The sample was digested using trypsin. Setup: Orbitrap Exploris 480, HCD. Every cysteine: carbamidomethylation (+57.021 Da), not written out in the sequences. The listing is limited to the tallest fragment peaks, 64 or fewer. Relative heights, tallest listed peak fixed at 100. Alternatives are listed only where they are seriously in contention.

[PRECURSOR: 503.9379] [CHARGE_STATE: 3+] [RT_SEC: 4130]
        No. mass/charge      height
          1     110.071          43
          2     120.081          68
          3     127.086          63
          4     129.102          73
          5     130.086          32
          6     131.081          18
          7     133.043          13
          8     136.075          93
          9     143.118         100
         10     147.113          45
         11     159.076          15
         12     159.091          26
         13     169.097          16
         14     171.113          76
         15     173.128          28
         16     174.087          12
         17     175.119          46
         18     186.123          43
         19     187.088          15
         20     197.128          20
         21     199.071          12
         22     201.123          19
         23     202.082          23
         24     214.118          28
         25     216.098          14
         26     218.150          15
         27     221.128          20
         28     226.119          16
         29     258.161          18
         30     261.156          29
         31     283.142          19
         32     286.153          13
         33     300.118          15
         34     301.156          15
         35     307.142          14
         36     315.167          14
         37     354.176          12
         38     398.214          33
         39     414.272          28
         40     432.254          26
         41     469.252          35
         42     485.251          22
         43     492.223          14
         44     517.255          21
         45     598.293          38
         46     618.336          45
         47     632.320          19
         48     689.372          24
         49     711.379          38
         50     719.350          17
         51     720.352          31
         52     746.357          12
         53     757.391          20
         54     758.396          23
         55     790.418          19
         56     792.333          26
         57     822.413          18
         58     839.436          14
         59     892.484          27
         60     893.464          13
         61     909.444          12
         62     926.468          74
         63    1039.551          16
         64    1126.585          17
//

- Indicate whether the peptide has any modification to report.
  No, nothing to report.

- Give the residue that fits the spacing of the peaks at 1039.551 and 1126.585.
  The observed gap, 87.034, agrees with the residue mass of serine (S), 87.032.

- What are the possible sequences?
  VAVNSLSQLEAHNK (prob. 99%)

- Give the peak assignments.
  * 147.113 = y1
* 261.156 = y2
* 131.081 = y2^2
* 398.214 = y3
* 469.252 = y4
* 598.293 = y5
* 711.379 = y6
* 839.436 = y7
* 926.468 = y8
* 1039.551 = y9
* 1126.585 = y10
* 171.113 = b2
* 129.102 = y1-18
* 130.086 = y1-17
* 822.413 = y7-17
* 909.444 = y8-17
* 143.118 = a2
* 315.167 = NSL internal
* 110.071 = immonium H

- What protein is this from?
  Zinc finger protein 385A (Znf385a, Q8VD12), residues 208 to 221 (shared; other genes: 1).

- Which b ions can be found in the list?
  b2.

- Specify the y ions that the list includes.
  y1, y2, y3, y4, y5, y6, y7, y8, y9 and y10.